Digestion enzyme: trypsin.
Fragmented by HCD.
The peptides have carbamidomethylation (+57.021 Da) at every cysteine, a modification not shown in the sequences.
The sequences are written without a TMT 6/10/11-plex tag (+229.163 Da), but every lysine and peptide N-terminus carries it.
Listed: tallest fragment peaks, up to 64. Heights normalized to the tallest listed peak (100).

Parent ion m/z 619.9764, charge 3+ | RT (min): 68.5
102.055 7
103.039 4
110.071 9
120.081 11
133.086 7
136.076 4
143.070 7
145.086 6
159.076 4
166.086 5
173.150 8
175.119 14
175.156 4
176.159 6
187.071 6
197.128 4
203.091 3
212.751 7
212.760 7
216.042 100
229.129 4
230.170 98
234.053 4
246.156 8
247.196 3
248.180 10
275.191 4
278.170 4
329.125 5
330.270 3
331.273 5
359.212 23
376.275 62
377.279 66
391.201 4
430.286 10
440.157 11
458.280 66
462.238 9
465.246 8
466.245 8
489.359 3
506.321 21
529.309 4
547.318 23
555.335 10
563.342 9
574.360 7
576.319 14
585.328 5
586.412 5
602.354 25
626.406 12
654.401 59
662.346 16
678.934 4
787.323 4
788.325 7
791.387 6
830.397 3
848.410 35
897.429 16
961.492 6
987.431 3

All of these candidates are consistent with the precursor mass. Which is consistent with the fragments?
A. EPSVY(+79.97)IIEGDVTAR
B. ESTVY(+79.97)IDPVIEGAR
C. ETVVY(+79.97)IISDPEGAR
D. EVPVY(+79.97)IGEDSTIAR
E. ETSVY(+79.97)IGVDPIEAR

D.

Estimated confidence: almost certain, 99%
Peak labels:
ion	m/z
y1 +R	175.12
y2 +A	246.16
y5 +STI	547.32
y6 +D	662.35
y7 +E	791.39
y8 +G	848.41
y9 +I	961.49
b1 +E	359.21
b2 +V	458.28
b3 +P	555.34
b4 +V	654.40
b5 +Y(+79.97)	897.43
y2-NH3	229.13
y5-H2O	529.31
y8-H2O	830.40
a2	430.29
a4	626.41
int. PVY(+79.97)	440.16
imm E	102.06
imm Y	136.08
imm Y(ph)	216.04
whole tag	230.17